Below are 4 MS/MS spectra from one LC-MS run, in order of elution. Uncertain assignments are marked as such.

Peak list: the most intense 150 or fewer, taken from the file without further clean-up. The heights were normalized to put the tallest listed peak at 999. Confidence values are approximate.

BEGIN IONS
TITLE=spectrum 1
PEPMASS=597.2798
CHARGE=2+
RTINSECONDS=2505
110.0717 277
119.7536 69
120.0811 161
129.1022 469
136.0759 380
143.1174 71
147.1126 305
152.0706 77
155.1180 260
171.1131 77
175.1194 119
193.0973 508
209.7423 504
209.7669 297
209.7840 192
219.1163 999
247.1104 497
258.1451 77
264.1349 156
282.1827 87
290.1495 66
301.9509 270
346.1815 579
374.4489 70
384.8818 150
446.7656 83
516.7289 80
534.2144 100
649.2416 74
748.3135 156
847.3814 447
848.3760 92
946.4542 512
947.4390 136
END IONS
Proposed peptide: M[Oxidation]VVVVDDEDR via the M+1 peak (confidence 0.99)
Marked peaks:
| m/z | ion |
|---|---|
| 175.1194 | y1 |
| 219.1163 | a2 |
| 247.1104 | b2 |
| 282.1827 | b3-CH4SO |
| 290.1495 | y2 |
| 346.1815 | b3 |
| 534.2144 | y4 |
| 649.2416 | y5 |
| 748.3135 | y6 |
| 847.3814 | y7 |
| 946.4542 | y8 |

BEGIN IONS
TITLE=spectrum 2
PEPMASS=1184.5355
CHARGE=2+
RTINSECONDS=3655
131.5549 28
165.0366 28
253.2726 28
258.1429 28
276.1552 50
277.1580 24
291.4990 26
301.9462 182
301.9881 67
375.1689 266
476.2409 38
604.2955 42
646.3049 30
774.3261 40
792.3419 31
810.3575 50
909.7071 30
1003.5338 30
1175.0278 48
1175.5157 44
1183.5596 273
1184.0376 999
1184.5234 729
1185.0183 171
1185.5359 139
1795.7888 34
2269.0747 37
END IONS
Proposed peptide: TTSGLADDASNSEDRLEGAAEEK via the M+2 peak (confidence 0.60)
Marked peaks:
| m/z | ion |
|---|---|
| 258.1429 | y2-H2O |
| 276.1552 | y2 |
| 476.2409 | y4 |
| 604.2955 | y6 |
| 646.3049 | b7 |
| 1175.0278 | precursor-NH3²⁺ |

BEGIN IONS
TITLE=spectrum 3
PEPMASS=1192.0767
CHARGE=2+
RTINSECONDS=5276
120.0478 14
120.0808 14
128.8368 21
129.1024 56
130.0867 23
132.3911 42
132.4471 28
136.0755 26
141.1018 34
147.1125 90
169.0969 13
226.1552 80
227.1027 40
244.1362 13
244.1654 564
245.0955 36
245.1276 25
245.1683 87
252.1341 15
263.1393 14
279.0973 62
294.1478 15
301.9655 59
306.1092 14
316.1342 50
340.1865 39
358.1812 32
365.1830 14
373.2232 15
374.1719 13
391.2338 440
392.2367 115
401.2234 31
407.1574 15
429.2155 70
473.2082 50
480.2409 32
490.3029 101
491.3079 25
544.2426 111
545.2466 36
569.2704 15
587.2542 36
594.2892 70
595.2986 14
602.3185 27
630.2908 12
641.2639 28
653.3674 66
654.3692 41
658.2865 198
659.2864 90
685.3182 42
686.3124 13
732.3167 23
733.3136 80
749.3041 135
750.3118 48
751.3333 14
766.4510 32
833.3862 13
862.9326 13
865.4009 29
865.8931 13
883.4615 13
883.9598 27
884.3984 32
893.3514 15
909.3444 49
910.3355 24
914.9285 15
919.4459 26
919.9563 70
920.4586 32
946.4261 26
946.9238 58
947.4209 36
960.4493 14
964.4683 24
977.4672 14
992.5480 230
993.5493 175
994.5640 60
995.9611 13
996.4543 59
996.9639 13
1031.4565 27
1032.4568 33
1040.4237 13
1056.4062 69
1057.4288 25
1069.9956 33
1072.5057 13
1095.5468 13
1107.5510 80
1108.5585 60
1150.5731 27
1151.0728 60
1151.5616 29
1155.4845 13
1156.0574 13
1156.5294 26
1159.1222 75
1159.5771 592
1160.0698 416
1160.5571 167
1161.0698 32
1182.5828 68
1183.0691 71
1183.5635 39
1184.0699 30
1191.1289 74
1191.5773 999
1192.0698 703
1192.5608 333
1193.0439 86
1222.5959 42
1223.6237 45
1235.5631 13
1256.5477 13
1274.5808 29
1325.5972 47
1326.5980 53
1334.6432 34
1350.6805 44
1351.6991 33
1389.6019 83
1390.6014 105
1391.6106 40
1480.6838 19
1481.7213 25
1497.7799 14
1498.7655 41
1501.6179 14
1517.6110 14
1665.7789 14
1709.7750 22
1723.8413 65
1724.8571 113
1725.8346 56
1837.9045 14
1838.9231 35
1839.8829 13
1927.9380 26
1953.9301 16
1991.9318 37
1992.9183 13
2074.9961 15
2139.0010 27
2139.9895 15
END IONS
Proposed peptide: APM[Oxidation]IDNPEFKDDPELYVFPK via the M+2 peak (confidence 0.99)
Marked peaks:
| m/z | ion |
|---|---|
| 120.0808 | immonium F |
| 129.1024 | y1-H2O |
| 130.0867 | y1-NH3 |
| 136.0755 | immonium Y |
| 141.1018 | a2 |
| 147.1125 | y1 |
| 169.0969 | b2 |
| 226.1552 | y2-H2O |
| 227.1027 | internal PE |
| 244.1654 | y2 |
| 245.0955 | internal PM[Oxidation] |
| 245.1276 | internal FP |
| 245.1683 | y2 13C |
| 252.1341 | b3-CH4SO |
| 263.1393 | internal YV |
| 316.1342 | b3 |
| 340.1865 | internal PEL |
| 358.1812 | internal PM[Oxidation]I |
| 373.2232 | y3-H2O |
| 374.1719 | internal PEF |
| 391.2338 | y3 |
| 392.2367 | y3 13C |
| 401.2234 | a4 |
| 429.2155 | b4 |
| 473.2082 | internal PM[Oxidation]ID |
| 490.3029 | y4 |
| 491.3079 | y4 13C |
| 544.2426 | b5 |
| 545.2466 | b5 13C |
| 587.2542 | internal PM[Oxidation]IDN |
| 594.2892 | b6-CH4SO |
| 602.3185 | internal PELYV |
| 630.2908 | a6 |
| 641.2639 | b6-NH3 |
| 653.3674 | y5 |
| 654.3692 | y5 13C |
| 658.2865 | b6 |
| 659.2864 | b6 13C |
| 732.3167 | internal PEFKDD |
| 733.3136 | internal PEFKDD 13C |
| 766.4510 | y6 |
| 884.3984 | b8 |
| 919.4459 | y15²⁺ |
| 946.4261 | b16²⁺ |
| 946.9238 | b16²⁺ 13C |
| 947.4209 | b16²⁺ 13C2 |
| 992.5480 | y8 |
| 993.5493 | y8 13C |
| 995.9611 | b17²⁺ |
| 996.4543 | b17²⁺ 13C |
| 996.9639 | b17²⁺ 13C2 |
| 1031.4565 | b9 |
| 1032.4568 | b9 13C |
| 1095.5468 | b10-CH4SO |
| 1182.5828 | precursor-NH3²⁺ |
| 1222.5959 | y10 |
| 1256.5477 | b11-H2O |
| 1274.5808 | b11 |
| 1325.5972 | b12-CH4SO |
| 1326.5980 | b12-CH4SO 13C |
| 1350.6805 | y11 |
| 1389.6019 | b12 |
| 1390.6014 | b12 13C |
| 1391.6106 | b12 13C2 |
| 1497.7799 | y12 |
| 1723.8413 | y14 |
| 1724.8571 | y14 13C |
| 1837.9045 | y15 |
| 1838.9231 | y15 13C |

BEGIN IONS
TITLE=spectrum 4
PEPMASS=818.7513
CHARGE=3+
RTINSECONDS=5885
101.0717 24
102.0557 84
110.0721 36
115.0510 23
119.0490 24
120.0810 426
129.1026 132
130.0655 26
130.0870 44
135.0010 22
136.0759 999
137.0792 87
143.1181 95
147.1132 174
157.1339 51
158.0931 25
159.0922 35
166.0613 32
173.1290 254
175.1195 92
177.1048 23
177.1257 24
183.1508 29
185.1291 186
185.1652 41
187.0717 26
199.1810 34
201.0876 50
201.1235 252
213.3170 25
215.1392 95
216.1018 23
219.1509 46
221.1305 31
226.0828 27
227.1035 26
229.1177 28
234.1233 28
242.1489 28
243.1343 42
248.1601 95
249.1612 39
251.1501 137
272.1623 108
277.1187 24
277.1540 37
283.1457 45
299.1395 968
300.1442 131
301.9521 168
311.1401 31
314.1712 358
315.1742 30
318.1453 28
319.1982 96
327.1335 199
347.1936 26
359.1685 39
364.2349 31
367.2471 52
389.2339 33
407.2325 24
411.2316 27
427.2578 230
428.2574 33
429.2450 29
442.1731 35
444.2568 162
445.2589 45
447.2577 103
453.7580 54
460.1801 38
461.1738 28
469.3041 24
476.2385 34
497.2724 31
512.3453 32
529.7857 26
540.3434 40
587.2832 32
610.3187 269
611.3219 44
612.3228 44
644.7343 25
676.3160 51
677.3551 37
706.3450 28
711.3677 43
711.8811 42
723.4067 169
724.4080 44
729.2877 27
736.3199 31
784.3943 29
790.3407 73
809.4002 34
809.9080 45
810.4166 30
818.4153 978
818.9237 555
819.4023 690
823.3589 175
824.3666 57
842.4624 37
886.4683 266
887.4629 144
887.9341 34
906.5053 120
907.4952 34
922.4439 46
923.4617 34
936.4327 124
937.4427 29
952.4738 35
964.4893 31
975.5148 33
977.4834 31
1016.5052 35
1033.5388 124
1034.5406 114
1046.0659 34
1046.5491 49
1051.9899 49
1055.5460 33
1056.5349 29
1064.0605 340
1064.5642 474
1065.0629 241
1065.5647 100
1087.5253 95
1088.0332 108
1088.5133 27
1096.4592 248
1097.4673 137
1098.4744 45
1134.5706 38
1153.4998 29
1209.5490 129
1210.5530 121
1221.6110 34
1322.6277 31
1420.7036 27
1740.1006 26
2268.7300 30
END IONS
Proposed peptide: YYPLRPELAESTFYLYQATK via the M+1 peak (confidence 0.99)
Marked peaks:
| m/z | ion |
|---|---|
| 101.0717 | immonium Q |
| 102.0557 | immonium E |
| 120.0810 | immonium F |
| 129.1026 | y1-H2O |
| 130.0870 | y1-NH3 |
| 136.0759 | immonium Y |
| 137.0792 | immonium Y 13C |
| 147.1132 | y1 |
| 157.1339 | internal LA-CO |
| 185.1291 | internal LA |
| 201.0876 | internal AE |
| 215.1392 | internal EL-CO |
| 227.1035 | internal PE |
| 243.1343 | internal EL |
| 248.1601 | y2 |
| 249.1612 | internal YL-CO |
| 277.1540 | internal YL |
| 283.1457 | internal FY-CO |
| 299.1395 | a2 |
| 300.1442 | a2 13C |
| 311.1401 | internal FY |
| 314.1712 | internal ELA |
| 315.1742 | internal ELA 13C |
| 319.1982 | y3 |
| 327.1335 | b2 |
| 347.1936 | b5²⁺ |
| 367.2471 | internal PLR |
| 429.2450 | y4-H2O |
| 447.2577 | y4 |
| 587.2832 | internal FYLY |
| 610.3187 | y5 |
| 611.3219 | y5 13C |
| 677.3551 | y17³⁺ |
| 723.4067 | y6 |
| 724.4080 | y6 13C |
| 784.3943 | b13²⁺ |
| 818.4153 | precursor³⁺ |
| 886.4683 | y7 |
| 1016.5052 | y8-NH3 |
| 1033.5388 | y8 |
| 1034.5406 | y8 13C |
| 1055.5460 | y18-NH3²⁺ |
| 1064.0605 | y18²⁺ |
| 1064.5642 | y18²⁺ 13C |
| 1065.0629 | y18²⁺ 13C2 |
| 1065.5647 | y18²⁺ 13C3 |
| 1134.5706 | y9 |
| 1221.6110 | y10 |
| 1420.7036 | b12 |

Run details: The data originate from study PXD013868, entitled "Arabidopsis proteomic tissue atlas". This one is from Arabidopsis thaliana. The sample: strain: Columbia-0; genotype: wild type. Protease used: trypsin. Instrument: Q Exactive HF; fragmentation: HCD.